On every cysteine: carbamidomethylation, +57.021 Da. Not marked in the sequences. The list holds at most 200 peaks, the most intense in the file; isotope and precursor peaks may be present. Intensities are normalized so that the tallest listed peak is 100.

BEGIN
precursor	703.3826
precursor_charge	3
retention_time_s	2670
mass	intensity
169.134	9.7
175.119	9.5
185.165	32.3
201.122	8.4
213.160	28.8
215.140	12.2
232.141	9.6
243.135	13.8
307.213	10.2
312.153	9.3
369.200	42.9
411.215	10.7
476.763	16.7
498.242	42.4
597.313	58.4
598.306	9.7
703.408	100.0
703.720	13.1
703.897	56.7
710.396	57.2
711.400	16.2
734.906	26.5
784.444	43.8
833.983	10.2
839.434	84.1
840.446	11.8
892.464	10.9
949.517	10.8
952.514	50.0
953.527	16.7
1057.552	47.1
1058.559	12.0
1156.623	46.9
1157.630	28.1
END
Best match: KPVITTTDSGGVLELVEHGR (0.99)
PTMs: none | Formula: C91H154N26O31 | Theoretical neutral mass: 2107.1273 Da | Protein's organism: Caulobacter vibrioides
Identified fragments:
* 839.434 = y7
* 597.313 = y5
* 710.396 = y6
* 952.514 = y8
* 1057.552 = b11
* 1156.623 = b12
* 369.200 = y3
* 498.242 = y4
* 185.165 = VI-CO internal
* 213.160 = VI internal
* 1157.630 = b12 iso1
* 476.763 = y8++
* 711.400 = y6 iso1
* 243.135 = LE internal
* 215.140 = IT internal
* 1058.559 = b11 iso1
* 892.464 = y17++
* 411.215 = y7-H2O++
* 307.213 = b3-H2O
* 232.141 = y2
* 175.119 = y1

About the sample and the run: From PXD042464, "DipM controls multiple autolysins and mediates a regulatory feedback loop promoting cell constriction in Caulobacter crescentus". Source organism: Caulobacter vibrioides. Formaldehyde-crosslinked cells grown in M2G with xylose were lysed (French press, Triton X-100), anti-FLAG magnetic bead pull-down, on-bead trypsin digestion, C18 cleanup, LC-MS/MS on Q Exactive Plus. Protease for the digest: trypsin. Mass spectrometer Q Exactive Plus, fragmentation HCD.